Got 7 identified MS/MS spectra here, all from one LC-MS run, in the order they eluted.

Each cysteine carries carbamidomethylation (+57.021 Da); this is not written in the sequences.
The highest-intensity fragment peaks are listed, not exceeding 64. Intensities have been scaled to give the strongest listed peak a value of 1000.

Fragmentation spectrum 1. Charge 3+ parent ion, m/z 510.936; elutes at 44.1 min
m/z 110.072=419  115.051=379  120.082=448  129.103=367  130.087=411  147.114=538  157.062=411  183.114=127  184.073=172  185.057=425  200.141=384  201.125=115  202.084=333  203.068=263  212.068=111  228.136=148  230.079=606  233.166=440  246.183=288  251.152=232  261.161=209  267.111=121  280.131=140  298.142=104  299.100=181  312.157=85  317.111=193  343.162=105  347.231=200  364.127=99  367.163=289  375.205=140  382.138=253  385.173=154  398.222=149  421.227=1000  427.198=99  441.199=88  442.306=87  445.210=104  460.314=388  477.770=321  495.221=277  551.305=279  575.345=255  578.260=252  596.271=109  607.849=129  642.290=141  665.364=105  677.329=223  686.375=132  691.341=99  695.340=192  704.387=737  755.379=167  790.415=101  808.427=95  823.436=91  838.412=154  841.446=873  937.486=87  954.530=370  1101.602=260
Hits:
  SNN(+0.98)IFLHEDLTVK (confidence 90%)
  SN(+0.98)NIFLHEDLTVK (confidence 5%)
Localization is not certain.
Identified fragments under the best match:
y1: 147.114
y2: 246.183
y3: 347.231
y4: 460.314
y5: 575.345
y6: 704.387
y7: 841.446
y7^2+: 421.227
y8: 954.530
y8^2+: 477.770
y9: 1101.602
y9^2+: 551.305
y10^2+: 607.849
y11^2+: 665.364
b2: 202.084
b3: 317.111
y1-H2O: 129.103
y1-NH3: 130.087
y4-H2O: 442.306
y6-H2O: 686.375
y7-H2O: 823.436
b2-H2O: 184.073
b2-NH3: 185.057
b3-H2O: 299.100
internal-TV-H2O: 183.114
internal-TV: 201.125
internal-NN(+0.98): 230.079
internal-IF-CO: 233.166
internal-LH: 251.152
internal-IF: 261.161
internal-HE: 267.111
internal-NN(+0.98)I: 343.162
internal-HED-H2O: 364.127
internal-HED: 382.138
internal-FLH: 398.222
internal-LHED: 495.221
Imm-H: 110.072
Imm-F: 120.082

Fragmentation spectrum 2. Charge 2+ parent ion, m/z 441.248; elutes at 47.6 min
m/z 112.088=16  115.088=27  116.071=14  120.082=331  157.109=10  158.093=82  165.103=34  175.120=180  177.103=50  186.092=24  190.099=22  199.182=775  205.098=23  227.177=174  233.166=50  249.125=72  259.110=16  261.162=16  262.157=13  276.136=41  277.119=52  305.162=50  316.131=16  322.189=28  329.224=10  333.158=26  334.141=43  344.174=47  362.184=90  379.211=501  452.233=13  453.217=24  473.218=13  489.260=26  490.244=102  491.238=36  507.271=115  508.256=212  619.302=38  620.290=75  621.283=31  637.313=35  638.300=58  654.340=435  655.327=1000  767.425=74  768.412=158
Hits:
  LLFQ(+0.98)GFR (confidence 98%)
Identified fragments:
y1: 175.120
y2: 322.189
y3: 379.211
y4: 508.256
y5: 655.327
y6: 768.412
b2: 227.177
y1-H2O: 157.109
y1-NH3: 158.093
y2-NH3: 305.162
y3-NH3: 362.184
y4-H2O: 490.244
y5-NH3: 638.300
a2: 199.182
internal-GF-CO: 177.103
internal-GF: 205.098
internal-LF-CO: 233.166
internal-FQ(+0.98)-CO: 249.125
internal-LF: 261.162
internal-FQ(+0.98): 277.119
internal-FQ(+0.98)G: 334.141
Imm-R-NH3: 112.088
Imm-F: 120.082

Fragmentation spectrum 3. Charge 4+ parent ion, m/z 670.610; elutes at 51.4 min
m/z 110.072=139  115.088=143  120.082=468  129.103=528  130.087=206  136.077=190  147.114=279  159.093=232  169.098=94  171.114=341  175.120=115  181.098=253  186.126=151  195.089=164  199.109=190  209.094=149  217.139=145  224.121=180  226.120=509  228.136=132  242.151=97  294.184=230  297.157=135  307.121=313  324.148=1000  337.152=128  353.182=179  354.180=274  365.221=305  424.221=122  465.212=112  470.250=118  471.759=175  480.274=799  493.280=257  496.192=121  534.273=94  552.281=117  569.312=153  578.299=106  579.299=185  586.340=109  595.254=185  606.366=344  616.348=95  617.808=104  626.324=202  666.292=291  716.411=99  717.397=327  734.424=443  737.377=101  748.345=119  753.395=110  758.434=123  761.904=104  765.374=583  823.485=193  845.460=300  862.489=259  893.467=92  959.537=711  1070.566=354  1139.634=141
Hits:
  WHGDVAVKMLNVTAPTPQQLQAFK (confidence 99%)
Identified fragments:
y1: 147.114
y2: 294.184
y3: 365.221
y4: 493.280
y5: 606.366
y6: 734.424
y7: 862.489
y8: 959.537
y8^2+: 480.274
b2: 324.148
b4: 496.192
b7: 765.374
b8: 893.467
b11^2+: 626.324
b14^2+: 761.904
y1-H2O: 129.103
y1-NH3: 130.087
y6-NH3: 717.397
y7-NH3: 845.460
y8-NH3^2+: 471.759
y10-H2O: 1139.634
b11-NH3^2+: 617.808
a7: 737.377
internal-AP: 169.098
internal-VA: 171.114
internal-PT-H2O: 181.098
internal-HG: 195.089
internal-PT: 199.109
internal-PQ: 226.120
internal-LN: 228.136
internal-QL: 242.151
internal-PQQ: 354.180
internal-PTPQ: 424.221
internal-PTPQQ: 552.281
Imm-H: 110.072
Imm-F: 120.082
Imm-W: 159.093

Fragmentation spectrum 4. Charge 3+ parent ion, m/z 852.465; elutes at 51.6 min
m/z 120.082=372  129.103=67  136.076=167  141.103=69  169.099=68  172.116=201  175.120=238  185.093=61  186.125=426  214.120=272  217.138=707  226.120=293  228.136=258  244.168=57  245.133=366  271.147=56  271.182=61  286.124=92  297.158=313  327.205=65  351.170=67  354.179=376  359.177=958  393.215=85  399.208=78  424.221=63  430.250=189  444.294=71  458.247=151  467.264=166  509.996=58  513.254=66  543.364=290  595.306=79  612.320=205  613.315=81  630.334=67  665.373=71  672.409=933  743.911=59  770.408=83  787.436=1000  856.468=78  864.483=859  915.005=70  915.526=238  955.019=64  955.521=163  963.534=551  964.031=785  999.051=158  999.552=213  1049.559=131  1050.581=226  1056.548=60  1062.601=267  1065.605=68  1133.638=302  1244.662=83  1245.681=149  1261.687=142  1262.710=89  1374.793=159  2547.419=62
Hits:
  MLNVTAPTPQQLQAFKN(+0.98)EVGVLR (confidence 99%)
Identified fragments:
y1: 175.120
y4: 444.294
y5: 543.364
y6: 672.409
y7: 787.436
y8: 915.526
y9: 1062.601
y10: 1133.638
y11: 1261.687
y12: 1374.793
y15^2+: 864.483
y16^2+: 915.005
y17^2+: 963.534
y18^2+: 999.051
b2: 245.133
b3: 359.177
b4: 458.247
b6: 630.334
b19^2+: 1056.548
y2-NH3: 271.182
y7-NH3: 770.408
y11-NH3: 1244.662
y17-NH3^2+: 955.019
b6-H2O: 612.320
a2: 217.138
a4: 430.250
internal-AP-CO: 141.103
internal-AP: 169.099
internal-NV-CO: 186.125
internal-NV: 214.120
internal-PQ: 226.120
internal-LN: 228.136
internal-LNV: 327.205
internal-PQQ: 354.179
internal-PTPQ: 424.221
internal-PQQL: 467.264
Imm-F: 120.082
y17^2+ iso1: 964.031
y18^2+ iso1: 999.552

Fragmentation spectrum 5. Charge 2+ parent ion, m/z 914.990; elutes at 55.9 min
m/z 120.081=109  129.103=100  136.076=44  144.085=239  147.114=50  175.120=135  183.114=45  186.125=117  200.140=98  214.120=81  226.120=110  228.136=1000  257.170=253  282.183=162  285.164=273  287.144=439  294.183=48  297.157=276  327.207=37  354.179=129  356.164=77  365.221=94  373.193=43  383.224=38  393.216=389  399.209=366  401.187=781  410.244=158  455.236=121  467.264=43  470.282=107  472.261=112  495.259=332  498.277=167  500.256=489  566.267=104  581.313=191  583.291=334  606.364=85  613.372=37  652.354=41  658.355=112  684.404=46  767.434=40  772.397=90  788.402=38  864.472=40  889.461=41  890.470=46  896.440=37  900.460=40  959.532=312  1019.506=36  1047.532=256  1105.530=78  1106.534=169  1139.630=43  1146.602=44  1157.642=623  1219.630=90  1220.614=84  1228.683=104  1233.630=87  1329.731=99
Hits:
  (+42.01)-MLNVTAPTPQQLQAFK (confidence 99%)
Identified fragments:
y1: 147.114
y2: 294.183
y3: 365.221
y5: 606.364
y8: 959.532
y10: 1157.642
y11: 1228.683
y12: 1329.731
b2: 287.144
b3: 401.187
b4: 500.256
y1-H2O: 129.103
y10-H2O: 1139.630
b5-H2O: 583.291
a3: 373.193
a4: 472.261
internal-LNV: 327.207
internal-PQQ: 354.179
internal-PQQL: 467.264
Imm-F: 120.081

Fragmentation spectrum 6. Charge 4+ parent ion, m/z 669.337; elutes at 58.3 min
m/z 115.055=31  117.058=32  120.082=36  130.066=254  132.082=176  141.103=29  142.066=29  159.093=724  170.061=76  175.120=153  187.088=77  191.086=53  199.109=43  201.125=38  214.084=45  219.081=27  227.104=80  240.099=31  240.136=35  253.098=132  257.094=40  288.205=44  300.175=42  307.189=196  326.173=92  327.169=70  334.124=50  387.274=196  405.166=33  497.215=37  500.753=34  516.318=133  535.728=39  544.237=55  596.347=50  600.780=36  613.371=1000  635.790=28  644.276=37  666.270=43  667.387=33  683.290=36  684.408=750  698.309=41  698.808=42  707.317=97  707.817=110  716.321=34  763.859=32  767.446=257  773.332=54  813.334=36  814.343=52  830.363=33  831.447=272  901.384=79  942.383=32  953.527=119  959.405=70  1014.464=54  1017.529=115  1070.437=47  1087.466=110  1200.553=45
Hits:
  WSGSHQFEQLSGSILWM(+15.99)APEVIR (confidence 99%)
Identified fragments:
y1: 175.120
y2: 288.205
y3: 387.274
y4: 516.318
y5: 613.371
y5^2+: 307.189
y6: 684.408
y7: 831.447
y8: 1017.529
b6: 683.290
b7: 830.363
b8: 959.405
b9: 1087.466
b9^2+: 544.237
b10: 1200.553
b10^2+: 600.780
b13^2+: 716.321
y5-NH3: 596.347
y6-NH3: 667.387
y7-CH4SO: 767.446
y8-CH4SO: 953.527
y8-NH3^2+: 500.753
b6-NH3: 666.270
b7-NH3: 813.334
b8-NH3: 942.383
b9-NH3: 1070.437
b9-NH3^2+: 535.728
b13-H2O^2+: 707.317
b14-H2O^2+: 763.859
internal-M(+15.99)A-CO: 191.086
internal-PE-CO: 199.109
internal-LS: 201.125
internal-M(+15.99)A: 219.081
internal-PE: 227.104
internal-LW: 300.175
internal-PEV: 326.173
internal-WM(+15.99): 334.124
Imm-F: 120.082
Imm-W: 159.093
b13-H2O^2+ iso1: 707.817

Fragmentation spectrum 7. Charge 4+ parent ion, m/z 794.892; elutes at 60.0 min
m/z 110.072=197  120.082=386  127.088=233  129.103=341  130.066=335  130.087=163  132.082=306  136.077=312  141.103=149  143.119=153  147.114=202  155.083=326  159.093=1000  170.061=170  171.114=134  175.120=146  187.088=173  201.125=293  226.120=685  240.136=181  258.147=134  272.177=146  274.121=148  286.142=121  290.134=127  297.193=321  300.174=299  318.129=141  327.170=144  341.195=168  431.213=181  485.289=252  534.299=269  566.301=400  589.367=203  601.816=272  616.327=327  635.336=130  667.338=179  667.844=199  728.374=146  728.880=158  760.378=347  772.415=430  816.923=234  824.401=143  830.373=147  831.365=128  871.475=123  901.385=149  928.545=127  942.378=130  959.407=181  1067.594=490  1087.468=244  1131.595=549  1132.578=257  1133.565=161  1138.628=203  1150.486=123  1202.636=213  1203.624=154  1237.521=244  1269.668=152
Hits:
  WSGSHQFEQLSGSILWMAPEVIRM(+15.99)QDK (confidence 90%)
Identified fragments:
y1: 147.114
y9: 1131.595
y9^2+: 566.301
y10: 1202.636
y10^2+: 601.816
y11^2+: 667.338
y12^2+: 760.378
y13^2+: 816.923
b2: 274.121
b7: 830.373
b8: 959.407
b9: 1087.468
y1-H2O: 129.103
y1-NH3: 130.087
y3-NH3^2+: 187.088
y9-CH4SO: 1067.594
y9-CH4SO^2+: 534.299
y10-CH4SO: 1138.628
y11-CH4SO: 1269.668
y11-CH4SO^2+: 635.336
b8-NH3: 942.378
internal-LSG-H2O: 240.136
internal-LSG: 258.147
internal-LWM: 431.213
Imm-H: 110.072
Imm-F: 120.082
Imm-W: 159.093
y11^2+ iso1: 667.844

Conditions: The sample comes from Homo sapiens. Protein digestion was performed with trypsin. Dissociation method: HCD.